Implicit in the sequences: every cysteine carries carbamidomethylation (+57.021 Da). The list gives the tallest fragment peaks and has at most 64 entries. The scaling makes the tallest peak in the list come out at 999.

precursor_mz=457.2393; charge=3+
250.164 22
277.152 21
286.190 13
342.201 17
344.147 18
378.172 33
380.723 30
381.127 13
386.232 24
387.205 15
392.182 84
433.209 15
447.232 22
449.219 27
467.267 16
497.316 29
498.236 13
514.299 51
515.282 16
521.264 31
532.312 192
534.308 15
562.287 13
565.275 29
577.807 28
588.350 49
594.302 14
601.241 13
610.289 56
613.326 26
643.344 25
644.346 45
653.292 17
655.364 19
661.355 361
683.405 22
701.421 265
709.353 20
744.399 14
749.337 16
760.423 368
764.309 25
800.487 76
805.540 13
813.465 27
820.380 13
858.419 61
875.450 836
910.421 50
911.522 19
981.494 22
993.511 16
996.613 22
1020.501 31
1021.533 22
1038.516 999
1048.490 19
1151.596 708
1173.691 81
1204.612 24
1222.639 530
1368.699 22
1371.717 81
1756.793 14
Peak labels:
532.31  y4
661.36  y5
760.42  y6
875.45  y7
1038.52  y8
1151.60  y9
1222.64  y10
610.29  b5
709.35  b6
514.30  y4-H2O
515.28  y4-NH3
643.34  y5-H2O
858.42  y7-NH3
1020.50  y8-H2O
344.15  int DVE
392.18  int LYD
Candidates, best first:
1. FALYDVEEQKK 99%
Mods: none
Molecular formula: C63H96N14O20
Theoretical neutral mass: 1368.6925 Da
Precursor mass error: +2.6 ppm
Cleavages seen: 7 of 10
Order not shown by the fragments: E8-K11

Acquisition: The sample under study is from Phytophthora nicotianae. Conditions of this sample: material: zoospore flagella membrane fraction; time: zoospore stage; medium: V8 liquid medium, then 2% water agar for 7 days, zoospores released in water; extract: membrane-enriched (Mem-PER), SDS-PAGE gel band in-gel tryptic digest. Protein cleavage by trypsin. The instrument in this experiment was timsTOF Pro.